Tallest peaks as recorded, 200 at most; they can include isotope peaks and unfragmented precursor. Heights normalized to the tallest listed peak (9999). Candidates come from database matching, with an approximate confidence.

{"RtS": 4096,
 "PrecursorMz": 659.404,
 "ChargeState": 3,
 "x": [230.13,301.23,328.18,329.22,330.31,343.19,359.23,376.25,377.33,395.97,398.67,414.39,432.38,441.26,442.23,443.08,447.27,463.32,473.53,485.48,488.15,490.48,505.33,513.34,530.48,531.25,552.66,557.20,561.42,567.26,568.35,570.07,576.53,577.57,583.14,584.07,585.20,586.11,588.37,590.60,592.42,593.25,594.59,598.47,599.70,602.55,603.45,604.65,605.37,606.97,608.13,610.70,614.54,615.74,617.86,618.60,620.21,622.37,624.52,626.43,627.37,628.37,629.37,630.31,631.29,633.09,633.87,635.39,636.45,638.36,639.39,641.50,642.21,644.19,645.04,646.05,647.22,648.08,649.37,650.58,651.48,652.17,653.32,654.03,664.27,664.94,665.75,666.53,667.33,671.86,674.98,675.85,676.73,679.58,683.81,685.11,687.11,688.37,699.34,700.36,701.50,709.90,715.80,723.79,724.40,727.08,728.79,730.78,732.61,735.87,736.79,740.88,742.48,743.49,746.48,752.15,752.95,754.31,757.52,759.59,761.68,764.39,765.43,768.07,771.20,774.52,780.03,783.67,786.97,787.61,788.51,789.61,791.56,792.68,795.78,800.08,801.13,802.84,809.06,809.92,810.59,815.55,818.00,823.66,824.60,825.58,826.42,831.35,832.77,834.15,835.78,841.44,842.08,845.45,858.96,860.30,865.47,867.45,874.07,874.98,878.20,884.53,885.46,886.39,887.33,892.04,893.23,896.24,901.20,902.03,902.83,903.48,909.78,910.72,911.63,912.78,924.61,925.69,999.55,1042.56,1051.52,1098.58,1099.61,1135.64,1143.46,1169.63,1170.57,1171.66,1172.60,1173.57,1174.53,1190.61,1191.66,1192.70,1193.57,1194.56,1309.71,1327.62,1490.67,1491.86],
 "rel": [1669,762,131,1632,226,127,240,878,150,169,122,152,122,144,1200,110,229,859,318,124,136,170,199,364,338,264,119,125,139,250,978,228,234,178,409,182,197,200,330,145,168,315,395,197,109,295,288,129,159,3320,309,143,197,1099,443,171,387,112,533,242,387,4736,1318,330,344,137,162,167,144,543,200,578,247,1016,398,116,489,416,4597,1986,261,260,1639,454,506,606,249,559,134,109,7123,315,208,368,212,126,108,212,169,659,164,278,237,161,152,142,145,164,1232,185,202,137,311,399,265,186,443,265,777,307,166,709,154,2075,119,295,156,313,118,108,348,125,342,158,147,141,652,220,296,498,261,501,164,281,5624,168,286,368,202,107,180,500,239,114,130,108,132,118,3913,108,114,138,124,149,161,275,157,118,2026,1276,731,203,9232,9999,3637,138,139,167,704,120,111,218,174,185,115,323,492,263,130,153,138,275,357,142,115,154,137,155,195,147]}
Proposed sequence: unassigned

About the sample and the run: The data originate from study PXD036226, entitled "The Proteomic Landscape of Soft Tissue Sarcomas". Origin (species): Homo sapiens. Proteomic profiling of formalin-fixed paraffin-embedded tumour specimens from 321 soft tissue sarcoma patients across 11 histological subtypes, to find molecular subgroups and prognostic signatures. Samples were multiplexed with TMT 11-plex alongside a pooled reference channel and fractionated, so each run holds a mix of patients. Experimental condition: material: formalin-fixed paraffin-embedded tumour tissue; clinical group: soft tissue sarcoma; mixed: 10 sarcoma patient samples plus pooled reference; fraction: high-pH fraction 04. Protein cleavage by trypsin. Instrument and fragmentation method: Orbitrap Fusion Lumos, CID. MS2 resolution: low (0.5 m/z tolerance).